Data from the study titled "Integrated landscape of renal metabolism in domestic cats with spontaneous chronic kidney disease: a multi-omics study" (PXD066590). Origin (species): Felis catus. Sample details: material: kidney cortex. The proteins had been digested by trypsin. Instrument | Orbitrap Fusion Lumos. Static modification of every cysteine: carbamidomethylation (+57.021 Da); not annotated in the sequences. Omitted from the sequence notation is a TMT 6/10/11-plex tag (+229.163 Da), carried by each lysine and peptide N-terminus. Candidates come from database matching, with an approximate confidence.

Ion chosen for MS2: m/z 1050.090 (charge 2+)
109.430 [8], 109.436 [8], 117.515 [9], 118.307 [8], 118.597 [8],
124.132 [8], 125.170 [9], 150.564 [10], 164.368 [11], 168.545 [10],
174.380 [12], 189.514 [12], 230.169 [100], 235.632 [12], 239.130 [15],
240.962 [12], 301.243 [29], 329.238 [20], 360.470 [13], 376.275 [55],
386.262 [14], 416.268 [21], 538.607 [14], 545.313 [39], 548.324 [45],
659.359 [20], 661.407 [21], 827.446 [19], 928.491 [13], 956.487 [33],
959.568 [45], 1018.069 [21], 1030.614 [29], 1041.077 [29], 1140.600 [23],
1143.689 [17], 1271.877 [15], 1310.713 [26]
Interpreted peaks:
376.275	y1
548.324	y3
661.407	y4
959.568	y7
1030.614	y8
1143.689	y9
329.238	b1
416.268	b2
545.313	b3
659.359	b5
827.446	b7
956.487	b8
1140.600	b10
1310.713	b12
301.243	a1
928.491	a8
1041.077	precursor-H2O++
230.169	cleaved tag
Candidate: VSEGGPAEIAGLQIGDK
Reliability: 99%
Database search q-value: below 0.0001 | Protein: PDZ domain-containing protein (TAX1BP3, A0ABI7ZQM7) | Precursor neutral mass: 2098.165 Da